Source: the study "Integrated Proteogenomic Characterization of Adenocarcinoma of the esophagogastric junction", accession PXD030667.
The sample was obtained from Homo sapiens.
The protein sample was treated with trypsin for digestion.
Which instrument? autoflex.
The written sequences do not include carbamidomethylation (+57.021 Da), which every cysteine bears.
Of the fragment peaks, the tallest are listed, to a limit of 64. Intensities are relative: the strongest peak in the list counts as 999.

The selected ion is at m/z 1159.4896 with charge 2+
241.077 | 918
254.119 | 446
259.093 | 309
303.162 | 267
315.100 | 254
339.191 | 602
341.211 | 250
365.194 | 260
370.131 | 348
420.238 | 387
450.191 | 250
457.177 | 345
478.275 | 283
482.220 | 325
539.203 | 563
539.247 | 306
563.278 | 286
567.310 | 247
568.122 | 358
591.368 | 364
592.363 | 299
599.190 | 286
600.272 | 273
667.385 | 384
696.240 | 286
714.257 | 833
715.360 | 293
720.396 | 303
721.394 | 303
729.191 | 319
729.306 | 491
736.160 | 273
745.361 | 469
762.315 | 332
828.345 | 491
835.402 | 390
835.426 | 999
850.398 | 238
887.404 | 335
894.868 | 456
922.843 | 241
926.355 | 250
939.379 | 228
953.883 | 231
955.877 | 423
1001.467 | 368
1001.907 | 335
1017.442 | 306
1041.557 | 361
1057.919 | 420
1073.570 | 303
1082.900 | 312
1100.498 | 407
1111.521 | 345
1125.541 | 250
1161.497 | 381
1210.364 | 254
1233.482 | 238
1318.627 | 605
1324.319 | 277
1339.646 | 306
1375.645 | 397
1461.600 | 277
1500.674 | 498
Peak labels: b3 +HQV at 365.194; b4 +L at 478.275; b5 +L at 591.368; b6 +E at 720.396; b7 +D at 835.426; b11 at 1318.627; b12 +G at 1375.645; b16-H3PO4²⁺ at 887.404
Best match: HQVLLEDPEQEGS[Phospho]AEEEELG
Probability correct: 80%
Observed mass: 2316.965 Da